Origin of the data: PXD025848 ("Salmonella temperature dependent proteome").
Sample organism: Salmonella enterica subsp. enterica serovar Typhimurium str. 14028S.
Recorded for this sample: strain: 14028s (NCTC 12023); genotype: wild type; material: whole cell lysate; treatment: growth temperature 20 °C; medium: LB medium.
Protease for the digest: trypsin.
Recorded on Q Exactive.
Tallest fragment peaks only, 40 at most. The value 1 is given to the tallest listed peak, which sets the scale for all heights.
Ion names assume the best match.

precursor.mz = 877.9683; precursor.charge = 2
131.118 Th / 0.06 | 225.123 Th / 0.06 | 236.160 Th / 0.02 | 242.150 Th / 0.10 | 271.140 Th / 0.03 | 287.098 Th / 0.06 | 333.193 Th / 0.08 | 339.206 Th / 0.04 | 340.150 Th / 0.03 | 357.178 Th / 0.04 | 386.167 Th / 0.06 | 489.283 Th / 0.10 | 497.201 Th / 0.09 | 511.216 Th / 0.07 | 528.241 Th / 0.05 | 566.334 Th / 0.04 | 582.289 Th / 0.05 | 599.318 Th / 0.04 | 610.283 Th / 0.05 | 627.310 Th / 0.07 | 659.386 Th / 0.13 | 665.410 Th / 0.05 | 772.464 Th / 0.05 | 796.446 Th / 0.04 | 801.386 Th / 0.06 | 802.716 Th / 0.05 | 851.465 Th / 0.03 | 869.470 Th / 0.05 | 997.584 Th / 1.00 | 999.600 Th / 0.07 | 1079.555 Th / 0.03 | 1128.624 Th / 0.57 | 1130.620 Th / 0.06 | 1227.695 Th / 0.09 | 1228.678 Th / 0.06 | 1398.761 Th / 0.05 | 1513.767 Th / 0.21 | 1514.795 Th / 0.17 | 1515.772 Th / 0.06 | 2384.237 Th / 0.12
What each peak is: 225.123 = b2-17, 242.150 = b2, 271.140 = internal GNV, 287.098 = internal DGN, 333.193 = y2, 339.206 = internal PQL, 340.150 = b3-17, 357.178 = b3, 386.167 = internal DGNV, 489.283 = y4, 511.216 = b5-17, 528.241 = b5, 566.334 = internal PQLGLG, 599.318 = a6, 610.283 = b6-17, 627.310 = b6, 659.386 = y6, 772.464 = y7, 997.584 = y9, 1128.624 = y10, 1227.695 = y11, 1398.761 = y13, 1513.767 = y14
Plausible peptides:
#1 LQDGNVMPQLGLGVWK, very strong, 99%
Modifications: none
Error: +2.0 ppm
Intensity explained: 74%
Bonds covered: 9 of 15
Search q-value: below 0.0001
Measured neutral mass: 1753.922 Da
Order not shown by the fragments: L1-Q2, G4-N5, P8-Q9, G11-L12, G13-V14, W15-K16